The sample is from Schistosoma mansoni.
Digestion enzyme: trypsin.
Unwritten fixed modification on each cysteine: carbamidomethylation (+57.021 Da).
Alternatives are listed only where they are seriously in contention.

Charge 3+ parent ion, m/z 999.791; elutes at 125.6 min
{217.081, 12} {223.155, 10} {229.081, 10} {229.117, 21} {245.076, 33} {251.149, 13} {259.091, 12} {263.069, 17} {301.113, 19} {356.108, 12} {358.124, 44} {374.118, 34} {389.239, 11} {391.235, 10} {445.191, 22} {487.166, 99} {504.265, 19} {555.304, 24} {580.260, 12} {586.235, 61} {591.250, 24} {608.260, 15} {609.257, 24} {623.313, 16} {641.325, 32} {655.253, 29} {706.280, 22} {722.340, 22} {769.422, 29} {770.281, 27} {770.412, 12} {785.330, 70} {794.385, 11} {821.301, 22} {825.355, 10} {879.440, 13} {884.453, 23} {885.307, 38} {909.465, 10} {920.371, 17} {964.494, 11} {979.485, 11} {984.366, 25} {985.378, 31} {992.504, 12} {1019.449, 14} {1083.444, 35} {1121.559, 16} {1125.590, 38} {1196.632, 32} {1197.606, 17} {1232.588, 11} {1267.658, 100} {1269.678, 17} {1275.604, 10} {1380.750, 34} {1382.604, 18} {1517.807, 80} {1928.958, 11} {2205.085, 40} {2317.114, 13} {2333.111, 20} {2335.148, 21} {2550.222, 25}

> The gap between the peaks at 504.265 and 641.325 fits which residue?
Difference 137.060, in line with histidine (H) (residue mass 137.059).

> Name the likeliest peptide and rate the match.
NADM[Oxidation]SEEMQEDAIHIAAGAIDKHDLEK
Posterior probability: 0.90
Lower-ranked matches: NADMSEEM[Oxidation]QEDAIHIAAGAIDKHDLEK (prob. 0.05)

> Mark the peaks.
301.113 b3
389.239 y3
504.265 y4
623.313 y5-H2O
641.325 y5
769.422 y6
884.453 y7
964.494 y18-H2O^2
1125.590 y10
1196.632 y11
1267.658 y12
1275.604 y23^2
1380.750 y13
1517.807 y14
1928.958 y18-NH3
2205.085 y20
2317.114 y21-NH3
2550.222 y23